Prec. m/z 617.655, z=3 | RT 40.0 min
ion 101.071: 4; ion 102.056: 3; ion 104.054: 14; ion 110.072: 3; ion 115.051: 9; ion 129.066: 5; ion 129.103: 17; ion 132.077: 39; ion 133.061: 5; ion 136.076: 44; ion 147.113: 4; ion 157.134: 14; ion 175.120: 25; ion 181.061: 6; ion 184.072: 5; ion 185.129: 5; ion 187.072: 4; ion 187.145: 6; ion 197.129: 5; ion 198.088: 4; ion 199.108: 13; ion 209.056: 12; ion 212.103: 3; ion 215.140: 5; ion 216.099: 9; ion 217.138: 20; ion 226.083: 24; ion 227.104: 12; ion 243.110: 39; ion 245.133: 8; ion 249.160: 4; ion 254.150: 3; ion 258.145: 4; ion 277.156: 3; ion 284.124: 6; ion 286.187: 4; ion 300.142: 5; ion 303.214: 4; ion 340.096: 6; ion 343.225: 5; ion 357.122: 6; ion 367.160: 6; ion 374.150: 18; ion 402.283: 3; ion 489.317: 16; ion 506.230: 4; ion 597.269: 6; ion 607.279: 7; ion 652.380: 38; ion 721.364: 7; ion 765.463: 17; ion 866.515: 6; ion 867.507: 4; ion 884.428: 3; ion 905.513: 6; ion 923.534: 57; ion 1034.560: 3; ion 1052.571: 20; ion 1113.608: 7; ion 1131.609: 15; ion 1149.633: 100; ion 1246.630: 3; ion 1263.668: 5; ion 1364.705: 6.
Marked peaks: y1 +R at 175.120; y2 +K at 303.214; y3 +V at 402.283; y4 +S at 489.317; y5 +Y at 652.380; y6 +I at 765.463; y7 +T at 866.515; y8 +G at 923.534; y9 +E at 1052.571; y10 +P at 1149.633; y11 +N at 1263.668; b2 +NQ at 243.110; b3 +M at 374.150; y2-NH3 at 286.187; y8-H2O at 905.513; y9-H2O at 1034.560; y10-H2O at 1131.609; b2-NH3 at 226.083; b3-NH3 at 357.122; int(EG) at 187.072; int(IT-CO) at 187.145; int(IT-H2O) at 197.129; int(TN-H2O) at 198.088; int(PE-CO) at 199.108; int(NP) at 212.103; int(IT) at 215.140; int(TN) at 216.099; int(MI-CO) at 217.138; int(PE) at 227.104; int(MI) at 245.133; int(IY-CO) at 249.160; int(IY) at 277.156; int(PEG) at 284.124; Q immonium at 101.071; E immonium at 102.056; M immonium at 104.054; Y immonium at 136.076
Proposed sequence: NQMITNPEGTIYSVKR [99%]
Mods: none
Formula: C79H131N23O26S
Calculated monoisotopic mass: 1849.9356 Da
Share of listed intensity explained: 74%
Bonds covered: 13 of 15
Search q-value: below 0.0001
Protein match: Chaperone protein DnaK (dnaK, A0AA87TFF2)
Position in protein: 55-70

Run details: The sample was digested using trypsin. Instrument used: Q Exactive.